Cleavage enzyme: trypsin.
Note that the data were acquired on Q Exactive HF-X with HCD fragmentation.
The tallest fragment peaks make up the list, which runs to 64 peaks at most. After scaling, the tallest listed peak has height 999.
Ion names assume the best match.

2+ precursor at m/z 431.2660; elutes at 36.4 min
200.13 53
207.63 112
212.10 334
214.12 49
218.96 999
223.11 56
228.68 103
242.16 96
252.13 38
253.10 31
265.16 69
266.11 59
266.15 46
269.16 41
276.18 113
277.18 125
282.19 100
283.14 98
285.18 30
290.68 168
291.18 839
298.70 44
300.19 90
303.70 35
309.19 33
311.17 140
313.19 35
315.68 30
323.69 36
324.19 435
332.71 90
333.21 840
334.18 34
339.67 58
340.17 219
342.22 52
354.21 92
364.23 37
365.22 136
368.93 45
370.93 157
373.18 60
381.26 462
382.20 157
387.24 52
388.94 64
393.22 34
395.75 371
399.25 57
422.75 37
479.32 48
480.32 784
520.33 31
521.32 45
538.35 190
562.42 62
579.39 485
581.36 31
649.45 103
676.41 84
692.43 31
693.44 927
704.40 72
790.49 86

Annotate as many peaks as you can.
- 265.16: y(2)-NH3
- 266.11: b(3)-NH3
- 282.19: y(2)
- 283.14: b(3)
- 311.17: internal PNV
- 313.19: internal NVV
- 364.23: y(3)-NH3
- 381.26: y(3)
- 387.24: y(7)-NH3(2+)
- 395.75: y(7)(2+)
- 422.75: p-NH3(2+)
- 480.32: y(4)
- 579.39: y(5)
- 676.41: y(6)-NH3
- 693.44: y(6)
- 790.49: y(7)

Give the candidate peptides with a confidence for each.
APNVVVTR(+6) (very high)

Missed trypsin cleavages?
It has none.